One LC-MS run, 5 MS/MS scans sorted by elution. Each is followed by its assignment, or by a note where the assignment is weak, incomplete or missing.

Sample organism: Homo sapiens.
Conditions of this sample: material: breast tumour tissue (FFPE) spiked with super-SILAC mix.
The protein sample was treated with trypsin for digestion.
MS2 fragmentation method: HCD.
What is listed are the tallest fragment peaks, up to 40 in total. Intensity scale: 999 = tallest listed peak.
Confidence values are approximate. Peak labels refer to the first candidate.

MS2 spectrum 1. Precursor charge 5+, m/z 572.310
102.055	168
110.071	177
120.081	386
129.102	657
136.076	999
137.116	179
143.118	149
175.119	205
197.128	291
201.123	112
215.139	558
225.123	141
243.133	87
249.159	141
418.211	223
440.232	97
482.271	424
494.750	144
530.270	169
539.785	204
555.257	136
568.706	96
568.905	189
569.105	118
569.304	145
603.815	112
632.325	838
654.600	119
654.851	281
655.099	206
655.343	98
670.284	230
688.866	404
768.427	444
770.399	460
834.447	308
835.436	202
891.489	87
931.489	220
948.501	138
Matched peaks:
y1 +R	175.119
y7 2+	482.271
y8 2+ +D	539.785
y9 2+ +Q	603.815
y10 2+ +G	632.325
y11 2+ +L	688.866
y12 2+ +Y	770.399
y13 2+ +K	834.447
b2 +EL	243.133
b2-H2O	225.123
b9-H2O 2+	494.750
b10-H2O 2+	530.270
a1	102.055
a2	215.139
precursor-H2O 5+	568.706
precursor-NH3 5+	568.905
immonium H	110.071
immonium Y	136.076
precursor-NH3 5+ isotope	569.105
precursor-NH3 5+ 2nd isotope	569.304
Sequence: ELGLGRHENAIKYLGQDYEQLRVR - very likely
Modified residues: none
Bond coverage: 9 of 23
Measured neutral mass: 2856.514 Da

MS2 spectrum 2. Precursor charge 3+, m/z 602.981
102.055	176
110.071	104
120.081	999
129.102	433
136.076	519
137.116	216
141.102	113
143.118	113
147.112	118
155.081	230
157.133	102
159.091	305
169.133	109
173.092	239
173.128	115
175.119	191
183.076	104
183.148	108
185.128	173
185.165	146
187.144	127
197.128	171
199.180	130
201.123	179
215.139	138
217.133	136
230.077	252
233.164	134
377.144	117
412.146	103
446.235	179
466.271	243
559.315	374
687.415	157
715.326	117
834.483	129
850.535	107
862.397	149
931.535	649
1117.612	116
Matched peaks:
y1 +R	175.119
y4 +SSP	446.235
y5 +L	559.315
y6 +K	687.415
y7 +F	834.483
y8 +P	931.535
y8 2+	466.271
y9 +W	1117.612
b2-H2O	183.076
b4-H2O	412.146
a1	102.055
a2	173.092
LS-CO internal	173.128
LS internal	201.123
NN[+0.9840] internal	230.077
NN[+0.9840]F internal	377.144
immonium F	120.081
immonium W	159.091
Sequence: EANN[+0.9840]FLWPFKLSSPR - toss-up or EAN[+0.9840]NFLWPFKLSSPR - toss-up
Measured neutral mass: 1805.921 Da

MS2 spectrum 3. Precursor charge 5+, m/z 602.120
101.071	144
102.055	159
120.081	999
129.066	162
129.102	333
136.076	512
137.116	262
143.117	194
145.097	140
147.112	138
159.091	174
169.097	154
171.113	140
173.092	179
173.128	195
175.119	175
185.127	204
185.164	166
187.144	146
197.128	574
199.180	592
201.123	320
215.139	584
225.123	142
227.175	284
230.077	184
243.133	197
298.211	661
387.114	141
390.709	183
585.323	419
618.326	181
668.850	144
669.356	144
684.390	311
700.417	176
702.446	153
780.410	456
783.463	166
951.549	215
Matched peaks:
y1 +K	147.112
y6	780.410
y6 2+	390.709
y11 2+	618.326
y12 2+ +T	668.850
b2 +LI	227.175
y1-H2O	129.102
a2	199.180
immonium Q	101.071
immonium E	102.055
y12 2+ isotope	669.356
Sequence: LISPESTVM[+15.9949]LLEAQAATGGIIDPHRNEK - toss-up
Measured neutral mass: 3005.564 Da

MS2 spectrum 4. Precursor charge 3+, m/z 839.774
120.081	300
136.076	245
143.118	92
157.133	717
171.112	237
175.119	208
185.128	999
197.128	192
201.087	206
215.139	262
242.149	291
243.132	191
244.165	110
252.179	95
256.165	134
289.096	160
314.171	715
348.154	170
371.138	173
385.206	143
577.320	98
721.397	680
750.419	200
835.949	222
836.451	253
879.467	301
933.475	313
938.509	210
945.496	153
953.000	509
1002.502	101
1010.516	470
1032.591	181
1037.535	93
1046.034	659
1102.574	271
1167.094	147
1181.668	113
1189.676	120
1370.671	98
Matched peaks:
y1 +R	175.119
y6	721.397
y8 +PD	933.475
y13 2+	750.419
y15 2+ +GN	835.949
y16 2+ +S	879.467
y17 2+ +F	953.000
y18 2+ +D	1010.516
y19 2+ +A	1046.034
y20 2+ +I	1102.574
y21 2+ +E	1167.094
b2 +AL	185.128
b3 +E	314.171
a2	157.133
LE-CO internal	215.139
QL internal	242.149
LE internal	243.132
immonium F	120.081
y15 2+ isotope	836.451
Sequence: ALEIADFSGNPLSRLPDGFTQLR - near certain
Modified residues: none
Bond coverage: 11 of 22
Measured neutral mass: 2516.300 Da

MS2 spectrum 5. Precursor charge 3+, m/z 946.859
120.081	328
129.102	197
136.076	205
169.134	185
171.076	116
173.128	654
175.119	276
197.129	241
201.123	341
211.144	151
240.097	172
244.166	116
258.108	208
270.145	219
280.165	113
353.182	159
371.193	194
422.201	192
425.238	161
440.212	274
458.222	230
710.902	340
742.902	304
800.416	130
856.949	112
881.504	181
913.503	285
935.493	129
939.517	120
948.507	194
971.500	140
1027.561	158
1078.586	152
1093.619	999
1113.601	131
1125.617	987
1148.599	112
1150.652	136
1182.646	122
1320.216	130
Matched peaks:
y1 +R	175.119
y13 2+	742.902
y14 2+ +D	800.416
y16 2+ +LI	913.503
y18 2+ +LD	1027.561
y20 2+ +PV	1125.617
b2 +SI	201.123
y13-CH4SO 2+	710.902
y16-CH4SO 2+	881.504
y20-CH4SO 2+	1093.619
b3-H2O	270.145
b4-H2O	371.193
b5-H2O	458.222
a2	173.128
PV-CO internal	169.134
PV internal	197.129
LP internal	211.144
QE-H2O internal	240.097
QE internal	258.108
PVLD internal	425.238
Sequence: SISTSLPVLDLIDAIAPNAVRQEM[+15.9949]IR - very likely
Modified residues: oxidation on M24
Bond coverage: 7 of 25
Measured neutral mass: 2837.555 Da